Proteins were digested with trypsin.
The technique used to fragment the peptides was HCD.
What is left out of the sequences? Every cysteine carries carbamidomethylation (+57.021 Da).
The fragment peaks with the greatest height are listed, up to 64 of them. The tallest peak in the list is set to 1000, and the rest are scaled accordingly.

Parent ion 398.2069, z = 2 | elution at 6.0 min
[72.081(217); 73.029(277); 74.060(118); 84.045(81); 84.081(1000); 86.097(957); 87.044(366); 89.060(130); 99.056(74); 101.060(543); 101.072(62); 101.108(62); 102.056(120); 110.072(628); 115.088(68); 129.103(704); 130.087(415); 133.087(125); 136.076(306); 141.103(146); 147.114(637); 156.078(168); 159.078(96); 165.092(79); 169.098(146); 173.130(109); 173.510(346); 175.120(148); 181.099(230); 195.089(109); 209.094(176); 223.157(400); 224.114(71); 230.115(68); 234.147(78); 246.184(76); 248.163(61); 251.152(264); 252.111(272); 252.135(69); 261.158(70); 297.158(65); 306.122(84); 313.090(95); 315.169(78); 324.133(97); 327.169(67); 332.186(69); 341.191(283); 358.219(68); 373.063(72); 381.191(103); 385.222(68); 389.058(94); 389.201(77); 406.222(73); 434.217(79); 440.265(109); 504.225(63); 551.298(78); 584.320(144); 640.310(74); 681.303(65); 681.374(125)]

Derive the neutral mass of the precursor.
794.399 Da, the result of (m/z minus 1.00728) times 2.

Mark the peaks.
imm(V) (72.081), imm(E-H2O) (84.045), imm(K-NH3) (84.081), imm(K) (101.108), a1 (102.056), imm(H) (110.072), y1-H2O (129.103), y1-NH3 (130.087), y1 (147.114), b2-H2O (209.094), y2 (246.184), precursor-H2O++ (389.201), y4 (440.265), y5-H2O (551.298)

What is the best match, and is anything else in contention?
EPEGHVK
Probability correct: 90%

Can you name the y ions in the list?
y1, y2 and y4.